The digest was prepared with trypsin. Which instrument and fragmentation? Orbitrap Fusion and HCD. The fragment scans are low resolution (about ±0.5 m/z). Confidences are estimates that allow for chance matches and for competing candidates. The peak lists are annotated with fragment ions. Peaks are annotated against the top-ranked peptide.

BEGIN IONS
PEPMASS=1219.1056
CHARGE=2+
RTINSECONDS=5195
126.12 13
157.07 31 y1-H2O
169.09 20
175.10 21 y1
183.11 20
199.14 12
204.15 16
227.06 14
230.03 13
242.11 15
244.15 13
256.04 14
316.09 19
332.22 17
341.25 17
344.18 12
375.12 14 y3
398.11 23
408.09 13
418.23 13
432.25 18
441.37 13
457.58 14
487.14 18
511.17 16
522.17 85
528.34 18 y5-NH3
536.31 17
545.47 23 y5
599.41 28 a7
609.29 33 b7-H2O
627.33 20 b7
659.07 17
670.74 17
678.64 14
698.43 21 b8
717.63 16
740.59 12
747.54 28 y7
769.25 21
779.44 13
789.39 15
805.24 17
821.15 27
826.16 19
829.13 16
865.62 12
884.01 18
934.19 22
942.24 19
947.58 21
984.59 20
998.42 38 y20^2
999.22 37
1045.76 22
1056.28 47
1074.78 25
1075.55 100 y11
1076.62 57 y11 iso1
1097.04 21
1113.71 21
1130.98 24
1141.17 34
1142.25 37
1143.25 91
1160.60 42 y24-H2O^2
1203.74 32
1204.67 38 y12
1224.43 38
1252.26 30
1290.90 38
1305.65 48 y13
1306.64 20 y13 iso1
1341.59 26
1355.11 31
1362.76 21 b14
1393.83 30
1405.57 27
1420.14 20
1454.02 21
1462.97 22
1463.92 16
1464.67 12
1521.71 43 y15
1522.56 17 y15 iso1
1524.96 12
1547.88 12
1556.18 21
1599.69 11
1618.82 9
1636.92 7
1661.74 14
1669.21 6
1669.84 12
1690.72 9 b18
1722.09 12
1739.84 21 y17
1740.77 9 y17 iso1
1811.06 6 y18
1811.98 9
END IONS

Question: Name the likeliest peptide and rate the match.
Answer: VASGQALAAFCLTEPSSGSDVASIR - 0.99

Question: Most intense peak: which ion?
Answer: At m/z 1075.55 the ion is y11, which denotes the last 11 residues (PSSGSDVASIR), charge 1+.

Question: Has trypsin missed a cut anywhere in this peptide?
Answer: No.